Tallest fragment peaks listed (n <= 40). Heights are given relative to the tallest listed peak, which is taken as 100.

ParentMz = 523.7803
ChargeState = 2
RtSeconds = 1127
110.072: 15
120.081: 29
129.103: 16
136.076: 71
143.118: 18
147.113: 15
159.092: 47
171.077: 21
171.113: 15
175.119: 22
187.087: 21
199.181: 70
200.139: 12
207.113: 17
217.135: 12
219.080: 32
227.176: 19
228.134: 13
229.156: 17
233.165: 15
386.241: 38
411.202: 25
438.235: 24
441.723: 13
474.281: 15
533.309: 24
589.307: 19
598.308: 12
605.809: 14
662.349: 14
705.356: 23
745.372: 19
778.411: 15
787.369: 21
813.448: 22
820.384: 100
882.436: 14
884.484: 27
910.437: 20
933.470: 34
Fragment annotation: 147.113 = y1 +K; 386.241 = y4 +PAA; 533.309 = y5 +F; 705.356 = y7 +GD; 820.384 = y8 +D; 933.470 = y9 +L; 227.176 = b2 +IL; 129.103 = y1-H2O; 200.139 = y2-H2O; 882.436 = b9-H2O; 199.181 = a2; 120.081 = F immonium
Best candidate: ILDGDFPAAK
How sure: very high
Molecular formula: C48H75N11O15; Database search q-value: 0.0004; Taxon: Vibrio cholerae; Observed mass: 1045.546 Da; Order not shown by the fragments: G4-D5, P7-A9

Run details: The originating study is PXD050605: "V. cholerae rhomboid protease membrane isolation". The analysed material came from Vibrio cholerae O1 biovar El Tor str. N16961. Sample conditions: strain: N16961; material: membrane fraction; fraction: gel band 10. The digestion used trypsin. The measurements were made on Orbitrap Fusion Lumos.